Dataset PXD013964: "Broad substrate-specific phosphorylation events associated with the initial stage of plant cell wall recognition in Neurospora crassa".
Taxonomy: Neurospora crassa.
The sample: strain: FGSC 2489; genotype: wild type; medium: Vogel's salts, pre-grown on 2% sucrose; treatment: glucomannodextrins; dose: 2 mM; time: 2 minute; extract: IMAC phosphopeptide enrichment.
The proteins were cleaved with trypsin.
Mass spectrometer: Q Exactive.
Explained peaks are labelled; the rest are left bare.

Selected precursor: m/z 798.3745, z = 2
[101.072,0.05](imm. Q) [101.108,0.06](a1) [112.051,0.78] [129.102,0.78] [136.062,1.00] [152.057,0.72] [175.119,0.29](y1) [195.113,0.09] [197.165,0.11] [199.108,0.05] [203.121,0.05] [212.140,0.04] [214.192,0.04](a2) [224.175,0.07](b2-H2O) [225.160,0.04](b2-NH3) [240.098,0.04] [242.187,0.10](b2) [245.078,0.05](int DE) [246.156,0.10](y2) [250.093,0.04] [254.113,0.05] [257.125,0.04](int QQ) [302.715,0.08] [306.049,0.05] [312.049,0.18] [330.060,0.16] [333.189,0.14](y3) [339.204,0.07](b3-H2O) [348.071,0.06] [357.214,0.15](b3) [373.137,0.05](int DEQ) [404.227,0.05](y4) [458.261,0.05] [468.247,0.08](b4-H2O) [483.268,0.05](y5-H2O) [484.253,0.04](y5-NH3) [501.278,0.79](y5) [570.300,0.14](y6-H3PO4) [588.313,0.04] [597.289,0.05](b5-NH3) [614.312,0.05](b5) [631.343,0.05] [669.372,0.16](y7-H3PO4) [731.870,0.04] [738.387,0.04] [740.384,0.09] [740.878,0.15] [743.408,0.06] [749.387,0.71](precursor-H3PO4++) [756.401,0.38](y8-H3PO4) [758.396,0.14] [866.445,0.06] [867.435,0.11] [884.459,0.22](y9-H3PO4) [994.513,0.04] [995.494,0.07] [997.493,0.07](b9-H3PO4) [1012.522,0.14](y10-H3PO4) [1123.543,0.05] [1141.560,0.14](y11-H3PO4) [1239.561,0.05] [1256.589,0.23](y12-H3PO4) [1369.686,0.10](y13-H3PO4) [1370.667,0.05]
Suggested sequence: KLDEQQSVS(ph)PASAR, probability 0.98
PTMs: phosphorylation on S9; Formula: C62H107N20O27P; Theoretical neutral mass: 1594.7352 Da; Error: -0.5 ppm; Backbone bonds with an ion: 8 of 13; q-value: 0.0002; Taxon: Neurospora crassa; Precursor neutral mass: 1594.734 Da; Order taken from the database: K1-L2, E4-Q5, Q6-S9